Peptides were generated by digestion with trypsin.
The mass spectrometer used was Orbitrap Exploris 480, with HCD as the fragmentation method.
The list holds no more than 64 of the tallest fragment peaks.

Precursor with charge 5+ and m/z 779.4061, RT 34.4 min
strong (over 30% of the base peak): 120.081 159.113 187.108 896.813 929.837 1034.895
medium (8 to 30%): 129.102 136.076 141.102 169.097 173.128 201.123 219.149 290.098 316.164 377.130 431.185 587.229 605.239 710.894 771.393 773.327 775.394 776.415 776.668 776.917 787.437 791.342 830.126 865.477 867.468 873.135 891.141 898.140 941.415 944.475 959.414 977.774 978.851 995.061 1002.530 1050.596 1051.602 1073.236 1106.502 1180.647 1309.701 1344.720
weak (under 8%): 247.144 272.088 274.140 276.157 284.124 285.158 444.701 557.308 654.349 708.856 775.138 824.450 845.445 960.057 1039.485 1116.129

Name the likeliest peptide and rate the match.
SVSSDSLDPAFVAEEQEIAKQQLIQEGKPEHLLEK - 99%

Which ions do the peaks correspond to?
120.081 imm. F | 129.102 y1-H2O | 159.113 a2 | 169.097 b2-H2O | 173.128 int(SL-CO) | 187.108 b2 | 201.123 int(SL) | 219.149 int(FV-CO) | 247.144 int(FV) | 272.088 int(SSD-H2O) | 274.140 b3 | 276.157 y2 | 284.124 int(DPA) | 290.098 int(SSD) | 316.164 int(PAF) | 377.130 int(SSDS) | 654.349 y11++ | 710.894 y12++ | 773.327 b8-H2O | 791.342 b8 | 830.126 y21+++ | 865.477 y7 | 873.135 y22+++ | 896.813 y23+++ | 929.837 y24+++ | 941.415 b10-H2O | 978.851 y25+++ | 995.061 y17++ | 1002.530 y26+++ | 1034.895 y27+++ | 1050.596 y9 | 1051.602 y18++ | 1073.236 y28+++ | 1106.502 b11 | 1116.129 y19++ | 1344.720 y23++

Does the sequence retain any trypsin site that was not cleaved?
1 in total, after K20.

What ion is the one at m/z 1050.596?
The peak at m/z 1050.596 belongs to y9, i.e. the last 9 residues (GKPEHLLEK), charge 1+.